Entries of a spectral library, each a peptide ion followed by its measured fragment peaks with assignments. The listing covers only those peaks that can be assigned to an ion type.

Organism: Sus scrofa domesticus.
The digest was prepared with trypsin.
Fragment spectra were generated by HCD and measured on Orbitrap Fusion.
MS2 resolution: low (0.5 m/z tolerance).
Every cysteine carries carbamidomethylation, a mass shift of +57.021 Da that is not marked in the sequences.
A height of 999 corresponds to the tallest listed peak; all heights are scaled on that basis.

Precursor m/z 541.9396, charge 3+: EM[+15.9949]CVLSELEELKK
195.05	887	y3^2+
257.39	198	y2-H2O
275.29	529	y2
380.49	325	y6^2+
388.54	498	y3
488.37	198	y8^2+
517.43	476	y4
545.04	381	y9^2+
646.58	999	y5
647.61	396	y5 isotope
649.50	150	b5
674.79	186	y11^2+
759.66	755	y6
760.70	333	y6 isotope
888.72	395	y7
889.92	216	y7 isotope
975.76	933	y8
976.82	481	y8 isotope
1088.92	567	y9
1089.97	359	y9 isotope
Match confidence: almost certain, 99%